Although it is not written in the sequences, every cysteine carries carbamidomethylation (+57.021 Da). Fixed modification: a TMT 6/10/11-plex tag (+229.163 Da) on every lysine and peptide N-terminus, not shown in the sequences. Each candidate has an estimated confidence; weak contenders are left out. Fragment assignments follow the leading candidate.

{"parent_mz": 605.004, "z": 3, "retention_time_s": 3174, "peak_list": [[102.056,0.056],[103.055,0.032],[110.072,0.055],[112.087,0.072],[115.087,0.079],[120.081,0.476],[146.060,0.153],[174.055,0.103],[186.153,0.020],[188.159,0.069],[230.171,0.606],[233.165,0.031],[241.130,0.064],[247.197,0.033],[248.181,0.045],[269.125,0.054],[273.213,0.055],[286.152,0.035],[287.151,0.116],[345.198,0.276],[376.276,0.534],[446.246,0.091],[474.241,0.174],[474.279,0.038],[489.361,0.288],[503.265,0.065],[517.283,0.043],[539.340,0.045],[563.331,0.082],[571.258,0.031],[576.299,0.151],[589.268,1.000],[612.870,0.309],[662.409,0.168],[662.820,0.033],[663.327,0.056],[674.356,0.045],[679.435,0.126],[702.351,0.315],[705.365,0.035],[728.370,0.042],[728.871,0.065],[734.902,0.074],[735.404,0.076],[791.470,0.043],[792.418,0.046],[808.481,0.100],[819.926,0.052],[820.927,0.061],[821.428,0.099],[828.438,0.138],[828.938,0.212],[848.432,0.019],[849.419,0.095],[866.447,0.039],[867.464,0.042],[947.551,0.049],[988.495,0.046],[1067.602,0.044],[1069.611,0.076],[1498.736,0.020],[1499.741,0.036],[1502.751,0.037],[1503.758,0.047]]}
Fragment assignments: y1 = 376.276, y2 = 489.361, y3 = 679.435, y4 = 808.481, y7^2+ = 612.870, y9^2+ = 734.902, b1 = 345.198, b2 = 474.241, b3 = 589.268, b4 = 702.351, b5 = 849.419, b6^2+ = 503.265, b8^2+ = 662.820, y3-NH3 = 662.409, y5-NH3 = 947.551, y5-NH3^2+ = 474.279, b3-H2O = 571.258, b6-NH3 = 988.495, a2 = 446.246, a4 = 674.356, a5 = 821.428, internal-RE = 286.152, imm(E) = 102.056, imm(R-NH3) = 112.087, imm(F) = 120.081, tag ion = 230.171, y9^2+ iso1 = 735.404
Rank 1: DEDLFREW(kyn)LK [fairly high]
Molecular formula: C77[13C]8H131N17[15N]2O24; Calculated monoisotopic mass: 1811.9823 Da; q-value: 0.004; Protein match: Barrier-to-autointegration factor (Banf1, O54962); Protein's organism: Mus musculus; Residues the ladder does not order: none

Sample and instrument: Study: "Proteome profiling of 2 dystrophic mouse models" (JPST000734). The material is from Mus musculus. Sample details: strain: C57BL/6 background; material: tibialis anterior muscle; health: mixed: healthy and Duchenne muscular dystrophy models; time: 16 weeks of age; multiplexed genotypes: wild type, mdx, mdx52 (3 mice each); fraction: IEF fraction 33. For digestion, trypsin was used. Spectra from Q Exactive, fragmentation method HCD.